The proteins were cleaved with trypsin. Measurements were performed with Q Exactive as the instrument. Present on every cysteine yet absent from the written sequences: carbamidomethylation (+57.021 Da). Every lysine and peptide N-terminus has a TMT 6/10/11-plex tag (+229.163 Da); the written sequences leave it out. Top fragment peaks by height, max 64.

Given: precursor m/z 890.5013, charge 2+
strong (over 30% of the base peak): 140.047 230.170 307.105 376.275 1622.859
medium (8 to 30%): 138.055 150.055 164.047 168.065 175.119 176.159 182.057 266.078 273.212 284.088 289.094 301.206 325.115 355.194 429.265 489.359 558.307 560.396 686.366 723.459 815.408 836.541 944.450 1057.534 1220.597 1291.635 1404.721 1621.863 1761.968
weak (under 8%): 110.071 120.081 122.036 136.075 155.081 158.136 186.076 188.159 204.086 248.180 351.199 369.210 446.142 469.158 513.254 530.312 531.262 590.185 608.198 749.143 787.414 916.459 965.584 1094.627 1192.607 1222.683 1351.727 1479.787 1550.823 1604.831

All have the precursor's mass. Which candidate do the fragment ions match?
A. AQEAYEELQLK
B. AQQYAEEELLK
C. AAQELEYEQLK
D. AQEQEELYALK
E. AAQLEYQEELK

The answer is D.

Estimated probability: 99%
Explained peaks: 136.075 is Y immonium, 230.170 is whole tag, 273.212 is a(1), 301.206 is b(1), 376.275 is y(1), 429.265 is b(2), 489.359 is y(2), 530.312 is a(3), 558.307 is b(3), 560.396 is y(3), 686.366 is b(4), 723.459 is y(4), 787.414 is a(5), 815.408 is b(5), 836.541 is y(5), 916.459 is a(6), 944.450 is b(6), 965.584 is y(6), 1057.534 is b(7), 1094.627 is y(7), 1192.607 is a(8), 1220.597 is b(8), 1222.683 is y(8), 1291.635 is b(9), 1351.727 is y(9), 1404.721 is b(10), 1479.787 is y(10)